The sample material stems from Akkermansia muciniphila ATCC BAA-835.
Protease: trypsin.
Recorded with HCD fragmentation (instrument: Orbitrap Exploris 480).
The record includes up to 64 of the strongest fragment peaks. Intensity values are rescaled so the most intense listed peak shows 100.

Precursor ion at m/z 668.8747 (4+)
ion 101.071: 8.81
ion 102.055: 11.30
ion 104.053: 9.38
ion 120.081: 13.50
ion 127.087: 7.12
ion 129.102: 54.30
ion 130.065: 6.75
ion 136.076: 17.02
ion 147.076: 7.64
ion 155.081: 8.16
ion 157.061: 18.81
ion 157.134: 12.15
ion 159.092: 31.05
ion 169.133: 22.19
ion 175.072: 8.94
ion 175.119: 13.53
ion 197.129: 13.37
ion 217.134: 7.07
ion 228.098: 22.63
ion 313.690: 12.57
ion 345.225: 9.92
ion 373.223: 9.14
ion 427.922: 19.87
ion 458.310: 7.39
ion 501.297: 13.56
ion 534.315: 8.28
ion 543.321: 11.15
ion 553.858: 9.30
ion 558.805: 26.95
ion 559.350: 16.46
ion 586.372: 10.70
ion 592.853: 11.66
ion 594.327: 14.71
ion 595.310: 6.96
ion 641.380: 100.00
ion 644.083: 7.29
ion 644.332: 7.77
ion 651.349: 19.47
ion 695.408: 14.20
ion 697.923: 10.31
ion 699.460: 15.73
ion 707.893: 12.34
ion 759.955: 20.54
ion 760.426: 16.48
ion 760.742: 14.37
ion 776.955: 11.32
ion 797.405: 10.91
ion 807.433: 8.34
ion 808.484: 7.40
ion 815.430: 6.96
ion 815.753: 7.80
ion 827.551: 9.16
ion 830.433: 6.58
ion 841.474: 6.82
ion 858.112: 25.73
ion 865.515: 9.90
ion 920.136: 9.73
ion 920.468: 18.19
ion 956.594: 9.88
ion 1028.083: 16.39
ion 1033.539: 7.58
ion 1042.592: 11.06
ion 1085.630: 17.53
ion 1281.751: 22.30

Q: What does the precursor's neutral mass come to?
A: By the relation M = (m/z − 1.00728) × 4, M is 2671.470 Da.

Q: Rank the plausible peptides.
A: SSAPFKPLYESALPVEEKLNIIAR
Reliability: high
Could also be: none close

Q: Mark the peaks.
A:
m/z 175.12: y1
m/z 586.37: y5
m/z 699.46: y6
m/z 827.55: y7
m/z 956.59: y8
m/z 1085.63: y9
m/z 543.32: y9^2+
m/z 592.85: y10^2+
m/z 1281.75: y11
m/z 641.38: y11^2+
m/z 427.92: y11^3+
m/z 697.92: y12^2+
m/z 776.96: y14^2+
m/z 841.47: y15^2+
m/z 1028.08: y18^2+
m/z 175.07: b2
m/z 534.32: y9-18^2+
m/z 157.06: b2-18
m/z 228.10: b3-18
m/z 147.08: a2
m/z 169.13: int PV-28
m/z 197.13: int PV
m/z 373.22: int PFK
m/z 102.06: Imm-E
m/z 120.08: Imm-F
m/z 136.08: Imm-Y
Probable second peptide in the scan: GLIKDPALGPVSANFLFRDSAKPGDTITLGIR (5+), giving y3 345.23, y4 458.31, b7 695.41, b9 865.52, y10 1042.59